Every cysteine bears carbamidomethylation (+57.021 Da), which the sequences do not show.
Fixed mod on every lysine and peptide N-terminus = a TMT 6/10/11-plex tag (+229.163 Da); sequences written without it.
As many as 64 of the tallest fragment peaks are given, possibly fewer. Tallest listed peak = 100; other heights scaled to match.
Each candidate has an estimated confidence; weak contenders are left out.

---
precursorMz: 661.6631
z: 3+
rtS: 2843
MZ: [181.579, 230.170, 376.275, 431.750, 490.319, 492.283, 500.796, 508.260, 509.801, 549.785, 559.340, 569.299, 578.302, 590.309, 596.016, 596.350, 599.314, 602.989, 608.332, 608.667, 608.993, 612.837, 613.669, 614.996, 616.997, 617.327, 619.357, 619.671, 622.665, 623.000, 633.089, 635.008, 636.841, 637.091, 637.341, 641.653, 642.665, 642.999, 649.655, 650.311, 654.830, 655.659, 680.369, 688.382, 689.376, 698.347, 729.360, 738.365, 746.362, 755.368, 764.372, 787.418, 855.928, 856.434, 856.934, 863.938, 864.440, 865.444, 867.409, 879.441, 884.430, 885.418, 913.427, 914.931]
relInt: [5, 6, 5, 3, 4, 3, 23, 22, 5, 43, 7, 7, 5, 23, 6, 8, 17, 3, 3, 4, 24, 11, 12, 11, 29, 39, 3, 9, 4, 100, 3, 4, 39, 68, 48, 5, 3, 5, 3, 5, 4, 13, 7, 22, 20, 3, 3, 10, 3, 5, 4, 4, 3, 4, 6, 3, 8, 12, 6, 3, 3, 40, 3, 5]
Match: YDVYDRRES(ph)NK
Probability correct: 99%
Other contenders: n/a
Modifications: phosphorylation on S9
Error: +0.5 ppm
Share of listed intensity explained: 33%
Measured neutral mass: 1981.967 Da
Residues the ladder does not order: Y1-D2, V3-D5, E8-S9
Fragment assignments: 230.170 = cleaved tag, 376.275 = y1, 490.319 = y2, 500.796 = y6-98^2+, 508.260 = b2, 549.785 = y6^2+, 559.340 = y3-98, 590.309 = b7-18^2+, 599.314 = b7^2+, 654.830 = b8-18^2+, 655.659 = parent-18^3+, 688.382 = y4-98, 689.376 = y9-98^2+, 698.347 = b9-98^2+, 729.360 = y9-18^2+, 738.365 = y9^2+, 755.368 = b10-98^2+, 867.409 = b5-18, 885.418 = b5

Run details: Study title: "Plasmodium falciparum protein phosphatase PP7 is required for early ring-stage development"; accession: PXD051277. Species sampled: Plasmodium falciparum 3D7. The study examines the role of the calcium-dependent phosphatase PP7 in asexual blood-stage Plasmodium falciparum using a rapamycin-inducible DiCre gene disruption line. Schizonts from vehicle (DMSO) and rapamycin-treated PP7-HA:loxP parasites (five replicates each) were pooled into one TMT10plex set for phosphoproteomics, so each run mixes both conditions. Conditions of this sample: strain: 3D7 DiCre PP7-HA:loxP; material: schizonts (saponin-lysed parasite pellet); medium: RPMI 1640 with Albumax II in human erythrocytes; extract: SMOAC phosphopeptide enrichment, basic reversed-phase fractionation; tmt channels: vehicle (DMSO) vs rapamycin-induced PP7 disruption, 5 each; fraction: fraction 4. The sample was digested using trypsin. Which instrument and fragmentation? Orbitrap Eclipse and CID.